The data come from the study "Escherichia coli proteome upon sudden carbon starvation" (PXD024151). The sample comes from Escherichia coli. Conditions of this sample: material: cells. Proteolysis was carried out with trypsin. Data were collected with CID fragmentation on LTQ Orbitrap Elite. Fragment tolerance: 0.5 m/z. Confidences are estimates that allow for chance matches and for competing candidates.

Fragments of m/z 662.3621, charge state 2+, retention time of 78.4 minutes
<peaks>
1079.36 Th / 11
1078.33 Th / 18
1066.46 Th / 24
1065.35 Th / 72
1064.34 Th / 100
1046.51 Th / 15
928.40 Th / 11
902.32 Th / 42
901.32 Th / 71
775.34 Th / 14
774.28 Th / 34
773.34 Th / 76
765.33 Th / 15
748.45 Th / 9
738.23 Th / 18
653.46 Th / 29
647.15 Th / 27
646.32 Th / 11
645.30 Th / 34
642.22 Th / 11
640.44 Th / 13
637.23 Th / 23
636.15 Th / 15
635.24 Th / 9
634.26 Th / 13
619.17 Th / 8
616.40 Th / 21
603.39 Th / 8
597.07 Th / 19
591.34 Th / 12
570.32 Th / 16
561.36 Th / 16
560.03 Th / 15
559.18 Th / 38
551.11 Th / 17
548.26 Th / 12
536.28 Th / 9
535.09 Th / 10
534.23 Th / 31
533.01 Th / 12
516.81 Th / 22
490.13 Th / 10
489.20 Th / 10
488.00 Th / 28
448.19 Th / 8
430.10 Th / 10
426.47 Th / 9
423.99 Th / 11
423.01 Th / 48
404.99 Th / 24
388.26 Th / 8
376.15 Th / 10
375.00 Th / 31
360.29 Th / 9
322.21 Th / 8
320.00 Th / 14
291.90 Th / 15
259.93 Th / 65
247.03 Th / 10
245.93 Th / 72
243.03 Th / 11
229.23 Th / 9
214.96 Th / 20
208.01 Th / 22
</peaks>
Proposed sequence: MKYQLTALEAR
Confidence in the match: 0.99
PTMs: none | Molecular formula: C58H98N16O17S | Calculated mass: 1322.7017 Da | Matched intensity: 62% | Cleavages seen: 7 of 10 | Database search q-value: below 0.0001 | Source protein: UPF0502 protein YceH (yceH, Q8X8M9) | Protein positions: 1-11 | Species: Escherichia coli | Measured neutral mass: 1322.710 Da | Stretches of unproven order: M1-K2, L5-T6, A10-R11
Fragment assignments: 1064.34 y9, 773.34 y7, 1065.35 y9 isotope, 245.93 y2, 901.32 y8, 259.93 b2, 423.01 b3, 902.32 y8 isotope, 559.18 y5, 774.28 y7 isotope, 375.00 y3, 653.46 prec-H2O++, 488.00 y4, 647.15 b5-NH3, 404.99 b3-H2O, 1078.33 b9, 551.11 b4, 765.33 b6, 560.03 y5 isotope, 636.15 a5, 243.03 b2-NH3, 642.22 y6-H2O, 423.99 b3 isotope, 1079.36 b9 isotope, 489.20 y4 isotope, 376.15 y3 isotope